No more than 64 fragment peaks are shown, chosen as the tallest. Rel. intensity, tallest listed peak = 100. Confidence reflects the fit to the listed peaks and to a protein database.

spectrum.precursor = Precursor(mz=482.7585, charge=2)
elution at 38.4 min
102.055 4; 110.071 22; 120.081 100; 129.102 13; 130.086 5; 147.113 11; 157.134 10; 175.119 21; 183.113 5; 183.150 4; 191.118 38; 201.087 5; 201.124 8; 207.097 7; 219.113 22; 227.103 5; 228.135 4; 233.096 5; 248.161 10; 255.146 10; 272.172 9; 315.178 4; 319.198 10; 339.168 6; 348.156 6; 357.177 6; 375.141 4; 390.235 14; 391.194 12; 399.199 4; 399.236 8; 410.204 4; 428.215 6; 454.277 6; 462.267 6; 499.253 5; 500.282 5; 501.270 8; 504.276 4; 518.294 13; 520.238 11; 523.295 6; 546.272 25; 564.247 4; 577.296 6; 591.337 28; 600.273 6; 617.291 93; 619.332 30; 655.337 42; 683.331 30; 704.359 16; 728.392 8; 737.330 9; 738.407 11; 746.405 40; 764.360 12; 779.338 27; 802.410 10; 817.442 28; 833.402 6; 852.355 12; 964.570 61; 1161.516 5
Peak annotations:
ion	m/z
y1 +K	147.113
y2 +T	248.161
y3 +A	319.198
y4 +A	390.235
y5 +Q	518.294
y7 +EV	746.405
y8 +A	817.442
b2 +FA	219.113
b3 +E	348.156
y1-H2O	129.102
y1-NH3	130.086
y5-H2O	500.282
y5-NH3	501.270
y7-H2O	728.392
a2	191.118
internal EVQ-H2O	339.168
internal EVQ	357.177
internal AEVQ	428.215
Imm-E	102.055
Imm-F	120.081
Suggested sequence: FAEVQAATK, 0.99
PTMs: none; Elemental formula: C43H69N11O14; Error: -0.1 ppm; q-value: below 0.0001; Protein match: Elongation factor 1-gamma (g.16936, A0A1B6GUQ3); Residues: 225-233; Order not fixed by the main ion series: none
Probably mixed in: RELM[+15.9949]HFPESER (3+, m/z 482.90): y1 175.119, y3 391.194, b3 399.236, y4 520.238, b4 546.272, y5 617.291, b5 683.331, y6 764.360

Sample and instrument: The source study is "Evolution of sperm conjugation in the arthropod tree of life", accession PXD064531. Sample details: organism: Cuerna striata; material: spermatostyles (pooled from several males); extract: SDS-PAGE gel slice, in-gel tryptic digest; fraction: gel slice 2. Enzyme used for proteolysis: trypsin. Spectra were acquired on Orbitrap Fusion Lumos.